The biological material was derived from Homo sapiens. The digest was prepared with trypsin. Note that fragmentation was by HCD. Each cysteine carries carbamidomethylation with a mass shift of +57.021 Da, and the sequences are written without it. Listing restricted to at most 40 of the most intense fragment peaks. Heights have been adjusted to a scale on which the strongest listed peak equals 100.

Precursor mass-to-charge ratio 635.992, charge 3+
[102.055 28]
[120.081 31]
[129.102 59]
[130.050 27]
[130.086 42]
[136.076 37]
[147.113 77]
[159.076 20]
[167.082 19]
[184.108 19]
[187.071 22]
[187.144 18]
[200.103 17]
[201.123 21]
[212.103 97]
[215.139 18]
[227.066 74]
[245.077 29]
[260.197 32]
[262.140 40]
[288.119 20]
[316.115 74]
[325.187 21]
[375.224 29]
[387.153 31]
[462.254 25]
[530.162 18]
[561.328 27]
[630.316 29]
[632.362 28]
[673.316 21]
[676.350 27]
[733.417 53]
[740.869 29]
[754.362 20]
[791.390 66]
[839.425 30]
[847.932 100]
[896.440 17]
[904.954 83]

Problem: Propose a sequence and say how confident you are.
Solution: PNLTERIQDYDVSLDK
Match confidence: very high, 99%

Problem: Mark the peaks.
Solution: {"847.932": "y_14^2", "212.103": "b_2", "904.954": "y_15^2", "147.113": "y_1", "791.390": "y_13^2", "129.102": "y_1-H2O", "130.086": "y_1-NH3", "262.140": "y_2", "136.076": "Y immonium", "839.425": "y_7", "375.224": "y_3", "630.316": "prec-NH3^3", "740.869": "y_12^2", "102.055": "E immonium", "561.328": "y_5", "676.350": "y_6", "462.254": "y_4", "673.316": "b_11^2", "201.123": "int. SL", "325.187": "b_3", "184.108": "a_2", "215.139": "int. LT", "187.144": "int. LT-CO", "896.440": "y_15-NH3^2"}

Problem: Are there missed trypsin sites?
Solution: Number missed: 1, directly after R6.

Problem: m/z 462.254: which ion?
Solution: m/z 462.254 is assigned as y_4, that is, the last 4 residues (SLDK), charge 1+.